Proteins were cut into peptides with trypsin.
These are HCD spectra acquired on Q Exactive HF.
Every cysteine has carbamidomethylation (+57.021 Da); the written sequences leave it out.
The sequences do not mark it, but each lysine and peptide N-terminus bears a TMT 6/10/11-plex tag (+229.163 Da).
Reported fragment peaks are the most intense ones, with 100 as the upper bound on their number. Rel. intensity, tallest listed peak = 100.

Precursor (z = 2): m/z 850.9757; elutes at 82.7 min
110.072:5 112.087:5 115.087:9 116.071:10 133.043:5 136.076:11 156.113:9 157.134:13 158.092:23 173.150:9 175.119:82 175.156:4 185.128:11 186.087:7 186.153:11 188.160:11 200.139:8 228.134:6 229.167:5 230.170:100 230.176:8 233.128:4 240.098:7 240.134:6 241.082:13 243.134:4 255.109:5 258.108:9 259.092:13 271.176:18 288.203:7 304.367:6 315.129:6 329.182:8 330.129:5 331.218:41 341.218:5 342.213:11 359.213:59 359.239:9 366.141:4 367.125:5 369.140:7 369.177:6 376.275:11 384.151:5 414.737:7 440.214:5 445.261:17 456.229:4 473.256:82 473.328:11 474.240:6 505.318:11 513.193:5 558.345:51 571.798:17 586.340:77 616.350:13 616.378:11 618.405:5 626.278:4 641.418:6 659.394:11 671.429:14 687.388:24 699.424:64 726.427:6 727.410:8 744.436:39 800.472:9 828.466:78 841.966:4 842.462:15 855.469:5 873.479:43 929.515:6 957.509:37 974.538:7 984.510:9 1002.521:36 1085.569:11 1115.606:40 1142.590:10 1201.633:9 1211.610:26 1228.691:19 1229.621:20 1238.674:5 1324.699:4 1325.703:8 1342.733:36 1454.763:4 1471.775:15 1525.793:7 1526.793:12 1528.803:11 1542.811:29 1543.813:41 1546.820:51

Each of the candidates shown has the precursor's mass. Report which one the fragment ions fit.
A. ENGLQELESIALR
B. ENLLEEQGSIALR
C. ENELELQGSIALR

B; ENLLEEQGSIALR. b and y ions that find a matching peak: 10 for A, 19 for B and 13 for C.

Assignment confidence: 0.99
Fragment assignments:
imm(R-NH3)	112.087
int IA-CO	157.134
y1-NH3	158.092
y1	175.119
int IA	185.128
int QG	186.087
int NL-CO	200.139
int NL	228.134
cleaved tag	230.170
int EQ-H2O	240.098
int EE-H2O	241.082
int LE	243.134
int EQ	258.108
int EE	259.092
y2-NH3	271.176
y2	288.203
int EQG	315.129
int GSIA	329.182
a1	331.218
int NLL	341.218
y3-NH3	342.213
b1	359.213
y3	359.239
a2	445.261
b2-NH3	456.229
b2	473.256
a3	558.345
b3	586.340
y6	616.378
a4	671.429
b4	699.424
y7-H2O	726.427
y7-NH3	727.410
y7	744.436
a5	800.472
b5	828.466
precursor-H2O(2+)	841.966
precursor-NH3(2+)	842.462
y8-H2O	855.469
y8	873.479
a6	929.515
b6	957.509
y9-H2O	984.510
y9	1002.521
b7	1085.569
y10	1115.606
b8	1142.590
a9	1201.633
b9-H2O	1211.610
y11	1228.691
b9	1229.621
b10-H2O	1324.699
y12	1342.733